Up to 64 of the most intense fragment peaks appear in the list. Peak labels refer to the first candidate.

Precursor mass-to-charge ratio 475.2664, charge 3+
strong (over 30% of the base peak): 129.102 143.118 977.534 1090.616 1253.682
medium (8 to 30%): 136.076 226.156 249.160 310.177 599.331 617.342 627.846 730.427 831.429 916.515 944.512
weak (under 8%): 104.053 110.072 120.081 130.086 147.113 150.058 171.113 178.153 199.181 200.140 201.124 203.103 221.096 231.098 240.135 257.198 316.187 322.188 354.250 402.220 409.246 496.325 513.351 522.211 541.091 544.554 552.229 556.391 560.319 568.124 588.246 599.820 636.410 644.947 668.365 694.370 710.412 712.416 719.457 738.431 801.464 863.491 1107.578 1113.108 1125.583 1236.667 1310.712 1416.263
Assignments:
mz,ion
110.07,imm(H)
120.08,imm(F)
129.10,y(1)-18
130.09,y(1)-17
136.08,imm(Y)
143.12,a(2)
147.11,y(1)
171.11,b(2)
310.18,y(2)
560.32,y(4)
863.49,y(6)
977.53,y(7)
1090.62,y(8)
1253.68,y(9)
Shortlist:
  GLYINFRHLYK (99%)
Explained intensity: 59%
Cleavages seen: 7 of 10
Organism: Homo sapiens
Order not shown by the fragments: G1-L2, F6-R7, H8-L9

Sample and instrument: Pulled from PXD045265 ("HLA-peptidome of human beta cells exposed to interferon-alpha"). The analysed material came from Homo sapiens. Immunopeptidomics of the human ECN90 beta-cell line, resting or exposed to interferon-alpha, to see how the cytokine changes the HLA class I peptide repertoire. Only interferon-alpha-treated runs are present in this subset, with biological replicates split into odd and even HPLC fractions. Keep in mind that nobody digested this sample with a protease before measuring it. Instrument | Q Exactive HF.